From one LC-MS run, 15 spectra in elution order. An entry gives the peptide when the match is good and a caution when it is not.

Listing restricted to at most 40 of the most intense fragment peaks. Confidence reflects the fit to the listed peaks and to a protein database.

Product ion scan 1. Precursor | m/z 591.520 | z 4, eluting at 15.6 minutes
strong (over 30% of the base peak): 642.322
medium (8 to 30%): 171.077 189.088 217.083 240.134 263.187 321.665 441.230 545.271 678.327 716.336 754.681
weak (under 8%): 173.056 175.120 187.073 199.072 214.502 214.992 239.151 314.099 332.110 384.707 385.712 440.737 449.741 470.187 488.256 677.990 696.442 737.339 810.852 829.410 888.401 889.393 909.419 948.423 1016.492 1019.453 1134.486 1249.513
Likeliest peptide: TDDGSTEKSKDADDQKPGPSER, probability 90%
Elemental formula: C93H151N29O43; Cleavages seen: 9 of 21; From protein: Scaffold attachment factor B1 (Safb, D3YXK2); Position in protein: 550-571
Peak annotations:
173.056 internal DG
175.120 y1
187.073 internal DA
189.088 a2
199.072 b2-H2O
217.083 b2
314.099 b3-H2O
321.665 y6 2+
332.110 b3
385.712 y7 2+
440.737 y8-H2O 2+
441.230 y8-NH3 2+
449.741 y8 2+
545.271 y5
642.322 y6
677.990 y19 3+
678.327 y19 3+ M+1
716.336 y20 3+
754.681 y21 3+
829.410 y15 2+
1016.492 y19 2+

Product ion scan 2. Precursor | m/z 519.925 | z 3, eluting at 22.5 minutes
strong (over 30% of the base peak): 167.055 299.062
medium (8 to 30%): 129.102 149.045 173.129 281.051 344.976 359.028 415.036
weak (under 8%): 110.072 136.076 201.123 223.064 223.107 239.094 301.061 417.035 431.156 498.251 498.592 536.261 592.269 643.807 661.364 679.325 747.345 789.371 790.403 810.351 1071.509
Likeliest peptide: SLASQSSDDHLNKR, probability 60%
Peak annotations:
110.072 immonium H
173.129 a2
201.123 b2
536.261 y9 2+
643.807 y11 2+
679.325 y12 2+
1071.509 y9

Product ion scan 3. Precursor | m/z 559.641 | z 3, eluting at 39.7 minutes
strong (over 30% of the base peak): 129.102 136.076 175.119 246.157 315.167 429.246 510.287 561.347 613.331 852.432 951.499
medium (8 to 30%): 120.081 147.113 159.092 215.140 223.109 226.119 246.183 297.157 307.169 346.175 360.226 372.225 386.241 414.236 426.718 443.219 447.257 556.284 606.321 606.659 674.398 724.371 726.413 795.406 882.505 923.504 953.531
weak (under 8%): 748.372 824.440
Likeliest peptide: RGAPSSPAAGVLPSPQGK, probability 90%
Elemental formula: C72H121N23O23; Cleavages seen: 8 of 17; From protein: Nucleoporin NUP188 (Nup188, Q6ZQH8); Position in protein: 1714-1731
Peak annotations:
129.102 y1-H2O
147.113 y1
226.119 internal PQ
297.157 internal PAAG
307.169 y6 2+
315.167 y3-NH3
426.718 b10 2+
429.246 y4
556.284 b6
613.331 y6
724.371 b8
726.413 y7
795.406 b9
824.440 a10
852.432 b10
882.505 y9
923.504 a11
951.499 b11
953.531 y10

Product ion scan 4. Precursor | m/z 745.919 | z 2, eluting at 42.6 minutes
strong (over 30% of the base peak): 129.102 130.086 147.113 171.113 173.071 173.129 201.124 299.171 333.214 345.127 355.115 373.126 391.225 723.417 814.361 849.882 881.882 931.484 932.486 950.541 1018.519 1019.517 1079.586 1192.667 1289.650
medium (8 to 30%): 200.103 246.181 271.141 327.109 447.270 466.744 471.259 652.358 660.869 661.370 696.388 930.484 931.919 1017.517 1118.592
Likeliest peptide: VAQLEQVYIRGSK, probability 99%
Elemental formula: C66H111N19O20; Cleavages seen: 9 of 12; From protein: Small nuclear ribonucleoprotein Sm D3 (Snrpd3, P62320); Position in protein: 55-67
Peak annotations:
129.102 y1-H2O
130.086 y1-NH3
147.113 y1
171.113 b2
299.171 b3
447.270 y4
652.358 y11-NH3 2+
660.869 y11 2+
661.370 y11 2+ M+1
696.388 y12 2+
723.417 y6
931.484 b8
950.541 y8
1079.586 y9
1192.667 y10

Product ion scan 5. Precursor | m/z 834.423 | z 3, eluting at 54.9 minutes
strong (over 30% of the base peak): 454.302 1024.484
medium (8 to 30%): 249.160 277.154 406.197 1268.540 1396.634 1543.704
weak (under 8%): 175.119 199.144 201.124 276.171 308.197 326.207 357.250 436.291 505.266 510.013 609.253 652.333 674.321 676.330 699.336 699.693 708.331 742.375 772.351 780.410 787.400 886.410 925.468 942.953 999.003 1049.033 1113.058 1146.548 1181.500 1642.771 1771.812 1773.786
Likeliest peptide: YIEVFKSSQEEVRSYSDPPLK, probability 90%
Elemental formula: C113H173N27O37; Cleavages seen: 6 of 20; From protein: Heterogeneous nuclear ribonucleoprotein F (Hnrnpf, Q9Z2X1); Position in protein: 180-200
Peak annotations:
249.160 a2
276.171 internal FK
277.154 b2
308.197 internal PPL
357.250 y3
406.197 b3
436.291 y4-H2O
454.302 y4
505.266 b4
652.333 b5
742.375 y19 3+
925.468 y16 2+
999.003 y17 2+
1024.484 b17 2+
1113.058 y19 2+

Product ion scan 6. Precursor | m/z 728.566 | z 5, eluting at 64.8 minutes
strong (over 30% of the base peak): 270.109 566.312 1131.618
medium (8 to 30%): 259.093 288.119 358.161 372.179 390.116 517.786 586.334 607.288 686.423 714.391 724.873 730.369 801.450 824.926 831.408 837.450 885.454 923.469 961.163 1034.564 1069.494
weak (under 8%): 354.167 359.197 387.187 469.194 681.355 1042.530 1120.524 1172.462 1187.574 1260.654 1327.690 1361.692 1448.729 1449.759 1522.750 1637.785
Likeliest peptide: ASEVEEILDGNDEKYKAVSISTEPPTYLREQK, probability 90%
Elemental formula: C158H252N40O58; Cleavages seen: 10 of 31; From protein: SWI/SNF-related matrix-associated actin-dependent regulator of chromatin subfamily B member 1 (Smarcb1, Q9Z0H3); Position in protein: 93-124
Peak annotations:
259.093 internal EE
270.109 b3-H2O
288.119 b3
354.167 internal EEI-H2O
358.161 internal EVE
372.179 internal EEI
387.187 b4
517.786 y8 2+
566.312 y9 2+
681.355 y11 2+
724.873 y12 2+
824.926 y14 2+
923.469 y24 3+
961.163 y25 3+
1034.564 y8
1131.618 y9
1260.654 y10
1361.692 y11
1448.729 y12

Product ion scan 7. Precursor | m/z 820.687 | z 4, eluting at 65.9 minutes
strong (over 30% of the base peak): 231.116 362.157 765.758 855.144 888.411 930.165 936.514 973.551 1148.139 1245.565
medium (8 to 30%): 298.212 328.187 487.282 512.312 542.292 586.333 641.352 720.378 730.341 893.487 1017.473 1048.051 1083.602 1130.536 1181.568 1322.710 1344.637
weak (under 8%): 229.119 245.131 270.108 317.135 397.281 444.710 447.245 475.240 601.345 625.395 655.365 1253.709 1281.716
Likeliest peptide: MVMIQDGPLPTGADKPLRITGDPFKVQQAR, probability 60%
Peak annotations:
231.116 b2
270.108 internal DGP
362.157 b3
447.245 a4
475.240 b4
487.282 y8 2+
601.345 y5
765.758 y21 3+
973.551 y8
1148.139 y21 2+
1281.716 y24 2+

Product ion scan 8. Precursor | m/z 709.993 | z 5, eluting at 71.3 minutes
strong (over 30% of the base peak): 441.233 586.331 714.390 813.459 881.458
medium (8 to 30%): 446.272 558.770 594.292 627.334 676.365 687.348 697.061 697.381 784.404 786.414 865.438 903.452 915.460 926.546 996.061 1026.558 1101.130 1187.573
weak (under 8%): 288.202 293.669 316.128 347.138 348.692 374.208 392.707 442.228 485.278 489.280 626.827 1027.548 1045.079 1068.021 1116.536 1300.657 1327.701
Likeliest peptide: IKREVDDLGPEVGDIKIIPLYSTLPPQQQQR, probability 90%
Elemental formula: C158H261N43O49; Cleavages seen: 8 of 30; From protein: ATP-dependent RNA helicase DHX15 (Dhx15, O35286); Position in protein: 369-399
Peak annotations:
374.208 internal PLY
392.707 y6 2+
441.233 y7 2+
626.827 b11 2+
627.334 b11 2+ M+1
676.365 b12 2+
687.348 y5
784.404 y6
881.458 y7
996.061 b18 2+
1026.558 b9
1101.130 b20 2+

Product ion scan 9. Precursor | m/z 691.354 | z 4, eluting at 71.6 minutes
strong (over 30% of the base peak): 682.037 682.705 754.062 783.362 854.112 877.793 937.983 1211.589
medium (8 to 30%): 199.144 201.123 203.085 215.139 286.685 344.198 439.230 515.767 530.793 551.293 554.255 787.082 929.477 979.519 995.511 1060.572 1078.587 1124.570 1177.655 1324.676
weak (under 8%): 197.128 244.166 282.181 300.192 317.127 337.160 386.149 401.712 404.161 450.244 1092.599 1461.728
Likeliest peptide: MANSVTDLRVTGMLKDVEDDLQRR, probability 90%
Elemental formula: C113H196N36O40S2; Cleavages seen: 10 of 23; From protein: N-alpha-acetyltransferase 35, NatC auxiliary subunit (Naa35, Q6PHQ8); Position in protein: 184-207
Peak annotations:
201.123 internal VT
203.085 b2
286.685 y4 2+
317.127 b3
344.198 y5 2+
386.149 b4-H2O
401.712 y6 2+
404.161 b4
515.767 y8 2+
682.037 y17 3+
754.062 y19 3+
787.082 y20 3+
854.112 y22 3+
877.793 y23 3+
Likely co-fragmented peptide: VVTLAQHISEVITQDYTR (3+), giving b2 199.144, b3 300.192, y3 439.230, y4 554.255, y6 783.362, y8 995.511, b10 1078.587, b11 1177.655, y10 1211.589, y11 1324.676, y12 1461.728

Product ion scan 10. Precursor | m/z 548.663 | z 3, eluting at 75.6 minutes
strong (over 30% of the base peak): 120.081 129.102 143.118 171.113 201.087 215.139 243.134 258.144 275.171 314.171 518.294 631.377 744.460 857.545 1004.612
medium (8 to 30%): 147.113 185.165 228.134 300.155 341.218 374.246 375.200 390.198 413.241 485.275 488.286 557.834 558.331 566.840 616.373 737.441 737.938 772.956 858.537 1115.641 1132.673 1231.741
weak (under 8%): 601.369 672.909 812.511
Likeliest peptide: VAELVQFLLIKDQK, probability 99%
Elemental formula: C77H130N18O21; Cleavages seen: 13 of 13; From protein: Non-structural maintenance of chromosomes element 3 homolog (Nsmce3, Q9CPR8); Position in protein: 63-76
Peak annotations:
120.081 immonium F
129.102 y1-H2O
143.118 a2
147.113 y1
171.113 b2
201.087 internal AE
215.139 internal EL-CO
228.134 internal VQ
243.134 internal EL
258.144 y2-NH3
275.171 y2
300.155 b3
314.171 internal AEL
341.218 internal LVQ
374.246 internal FLL
375.200 internal VQF
390.198 y3
413.241 b4
485.275 internal IKDQ
488.286 internal LVQF
518.294 y4
557.834 y9-H2O 2+
558.331 y9-NH3 2+
566.840 y9 2+
616.373 y10 2+
631.377 y5
737.441 y12 2+
737.938 y12 2+ M+1
744.460 y6
772.956 y13 2+
857.545 y7
1004.612 y8
1115.641 y9-NH3
1132.673 y9
1231.741 y10

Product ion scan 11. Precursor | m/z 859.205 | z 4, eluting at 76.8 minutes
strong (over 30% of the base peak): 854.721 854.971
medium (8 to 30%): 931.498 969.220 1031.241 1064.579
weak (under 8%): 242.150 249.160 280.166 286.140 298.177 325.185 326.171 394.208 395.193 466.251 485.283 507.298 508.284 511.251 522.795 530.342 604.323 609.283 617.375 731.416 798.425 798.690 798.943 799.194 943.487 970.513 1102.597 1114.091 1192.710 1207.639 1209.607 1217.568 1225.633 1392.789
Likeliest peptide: LDPSIFESLQKERVEAGDVIYIEANSGAVKR, probability 60%
Peak annotations:
298.177 a3
326.171 b3
395.193 b4-H2O
466.251 y9 2+
508.284 b5-H2O
522.795 y10 2+
530.342 y5
604.323 y11 2+
617.375 y6
731.416 y7
931.498 y9
1114.091 b20 2+
1207.639 y11

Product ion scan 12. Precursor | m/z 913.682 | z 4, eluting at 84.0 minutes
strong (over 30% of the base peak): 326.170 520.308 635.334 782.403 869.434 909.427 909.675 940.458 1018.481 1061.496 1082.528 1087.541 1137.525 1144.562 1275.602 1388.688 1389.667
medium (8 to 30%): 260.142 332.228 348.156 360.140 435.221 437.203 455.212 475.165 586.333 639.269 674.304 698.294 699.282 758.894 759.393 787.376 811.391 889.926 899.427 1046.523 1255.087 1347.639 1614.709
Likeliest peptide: QITEEDLEGKTEEEIEMMKLMGFASFDSTKGK, probability 90%
Elemental formula: C156H251N37O57S3; Cleavages seen: 14 of 31; From protein: U4/U6.U5 small nuclear ribonucleoprotein 27 kDa protein (Snrnp27, Q8K194); Position in protein: 87-118
Peak annotations:
260.142 internal MK
326.170 b3-NH3
332.228 y3
360.140 internal TEE
435.221 y8 2+
455.212 b4-NH3
475.165 internal TEED
520.308 y5
635.334 y6
698.294 b6-H2O
699.282 b6-NH3
758.894 y14 2+
759.393 y14 2+ M+1
782.403 y7
869.434 y8
889.926 y16 2+
909.427 parent-NH3 4+
909.675 parent-NH3 4+ M+1
1087.541 y10
1137.525 y30 3+
1144.562 y11
1255.087 y22 2+
1275.602 y12
1347.639 y24 2+
1388.688 y13
1614.709 b14-NH3

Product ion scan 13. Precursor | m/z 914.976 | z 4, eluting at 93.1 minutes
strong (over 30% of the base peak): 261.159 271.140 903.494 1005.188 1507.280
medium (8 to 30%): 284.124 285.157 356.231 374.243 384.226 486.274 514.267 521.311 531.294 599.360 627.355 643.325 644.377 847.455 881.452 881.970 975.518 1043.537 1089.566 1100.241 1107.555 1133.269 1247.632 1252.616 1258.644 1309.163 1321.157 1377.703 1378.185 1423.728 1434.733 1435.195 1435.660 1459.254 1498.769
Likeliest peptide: LFVGNLPADITEDEFKRLFAKYGEPGEVFINK, probability 90%
Elemental formula: C171H258N40O49; Cleavages seen: 10 of 31; From protein: Splicing factor, proline- and glutamine-rich (Sfpq, Q8VIJ6); Position in protein: 291-322
Peak annotations:
261.159 b2
271.140 internal VGN
284.124 internal PAD
285.157 internal GNL
356.231 y3-H2O
374.243 y3
384.226 internal VGNL
514.267 b5-NH3
521.311 y4
531.294 b5
627.355 b6-NH3
644.377 b6
847.455 y15-H2O 2+
903.494 y8
1005.188 y26 3+
1089.566 y10
1252.616 y11
1258.644 y21 2+
1309.163 y22 2+
1377.703 b24 2+
1434.733 y13-NH3
1498.769 y26-NH3 2+
1507.280 y26 2+

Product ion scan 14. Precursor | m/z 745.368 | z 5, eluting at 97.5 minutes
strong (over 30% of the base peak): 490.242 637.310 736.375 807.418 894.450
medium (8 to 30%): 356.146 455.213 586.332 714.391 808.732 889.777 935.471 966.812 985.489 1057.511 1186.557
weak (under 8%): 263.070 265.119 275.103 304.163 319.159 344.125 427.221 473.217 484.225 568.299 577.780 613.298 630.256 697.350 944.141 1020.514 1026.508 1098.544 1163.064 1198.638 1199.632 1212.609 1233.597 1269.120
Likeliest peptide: WGRDDIENIAREVEGKTPEEVIEYSAVFWER, probability 90%
Elemental formula: C166H248N44O54; Cleavages seen: 13 of 30; From protein: SWI/SNF-related matrix-associated actin-dependent regulator of chromatin subfamily A member 5 (Smarca5, Q91ZW3); Position in protein: 859-889
Peak annotations:
304.163 y2
319.159 y4 2+
356.146 internal PEE
455.213 internal PEEV
473.217 y3-NH3
490.242 y3
568.299 internal PEEVI
637.310 y4
736.375 y5
807.418 y6
808.732 b21 3+
894.450 y7
985.489 b17 2+
1020.514 y17 2+
1057.511 y8
1098.544 b19 2+
1163.064 b20 2+
1186.557 y9

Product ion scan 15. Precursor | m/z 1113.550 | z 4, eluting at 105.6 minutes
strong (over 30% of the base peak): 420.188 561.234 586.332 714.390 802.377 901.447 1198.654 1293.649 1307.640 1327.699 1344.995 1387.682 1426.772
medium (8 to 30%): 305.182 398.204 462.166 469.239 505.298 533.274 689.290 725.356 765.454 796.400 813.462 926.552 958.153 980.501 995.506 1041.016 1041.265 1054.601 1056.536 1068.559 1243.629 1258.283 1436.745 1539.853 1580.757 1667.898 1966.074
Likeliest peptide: YQQLFEDIRGQSDTAITKDMFEEALRALADDDFLTVTGK, probability 60%
Peak annotations:
305.182 y3
420.188 b3
505.298 y5
533.274 b4
765.454 y7
995.506 y9
1293.649 y23 2+
1580.757 b13

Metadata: Source species: Mus musculus. Recorded for this sample: material: nuclear extract; extract: GFP-trap immunoprecipitate. Digestion: trypsin. Measured on Q Exactive HF-X (HCD).